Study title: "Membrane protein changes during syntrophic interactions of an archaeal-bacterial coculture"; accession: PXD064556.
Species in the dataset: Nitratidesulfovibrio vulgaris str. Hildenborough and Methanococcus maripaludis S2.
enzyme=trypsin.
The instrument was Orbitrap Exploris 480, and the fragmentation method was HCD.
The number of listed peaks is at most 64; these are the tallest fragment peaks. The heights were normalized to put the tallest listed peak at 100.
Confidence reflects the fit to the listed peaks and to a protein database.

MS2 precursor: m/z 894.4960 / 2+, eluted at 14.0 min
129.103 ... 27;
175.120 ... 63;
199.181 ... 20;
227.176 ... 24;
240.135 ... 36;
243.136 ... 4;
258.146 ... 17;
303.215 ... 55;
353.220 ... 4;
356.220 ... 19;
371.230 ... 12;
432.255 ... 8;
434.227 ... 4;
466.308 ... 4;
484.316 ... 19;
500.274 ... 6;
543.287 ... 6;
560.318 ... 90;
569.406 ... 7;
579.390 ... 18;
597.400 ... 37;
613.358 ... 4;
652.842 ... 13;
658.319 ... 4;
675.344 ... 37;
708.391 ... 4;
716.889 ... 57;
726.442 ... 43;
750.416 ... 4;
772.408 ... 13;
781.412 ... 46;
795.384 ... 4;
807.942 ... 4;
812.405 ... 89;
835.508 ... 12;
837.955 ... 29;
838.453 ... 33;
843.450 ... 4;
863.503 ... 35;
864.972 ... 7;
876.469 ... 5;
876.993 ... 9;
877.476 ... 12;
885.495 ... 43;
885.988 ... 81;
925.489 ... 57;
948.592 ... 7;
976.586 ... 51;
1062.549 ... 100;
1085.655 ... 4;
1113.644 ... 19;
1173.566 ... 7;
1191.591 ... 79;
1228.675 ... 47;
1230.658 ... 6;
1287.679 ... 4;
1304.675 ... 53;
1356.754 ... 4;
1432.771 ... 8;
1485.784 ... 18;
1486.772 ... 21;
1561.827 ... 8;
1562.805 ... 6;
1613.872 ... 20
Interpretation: ILEKLEHLHDQEKR (prob. 0.99)
Molecular formula: C78H130N24O24
Monoisotopic mass: 1786.9690 Da
Error: +4.7 ppm
Intensity explained: 92%
Backbone bonds with an ion: 13 of 13
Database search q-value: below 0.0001
From protein: Uncharacterized protein (DVU_1455, Q72C29)
Precursor neutral mass: 1786.977 Da
Order taken from the database: none
Ions assigned: 1062.549 y8 | 560.318 y4 | 812.405 y6 | 885.988 prec-NH3²⁺ | 1191.591 y9 | 175.120 y1 | 925.489 y7 | 716.889 y11²⁺ | 303.215 y2 | 1304.675 y10 | 976.586 b8 | 1228.675 b10 | 781.412 y12²⁺ | 885.495 prec-H2O²⁺ | 726.442 b6 | 597.400 b5 | 675.344 y5 | 240.135 internal-EK-H2O | 863.503 b7 | 838.453 y13²⁺ 13C | 837.955 y13²⁺ | 227.176 b2 | 199.181 a2 | 1613.872 b13 | 1113.644 b9 | 356.220 b3 | 484.316 b4 | 579.390 b5-H2O | 1485.784 b12 | 258.146 internal-EK | 652.842 y10²⁺ | 772.408 y12-H2O²⁺ | 371.230 internal-LEK | 835.508 a7 | 432.255 y3 | 1561.827 y12 | 1432.771 y11 | 948.592 a8 | 569.406 a5 | 543.287 y4-NH3 | 500.274 internal-EKLE | 658.319 y5-NH3 | 243.136 internal-LE | 1085.655 a9 | 795.384 y6-NH3 | 353.220 internal-LEK-H2O | 466.308 b4-H2O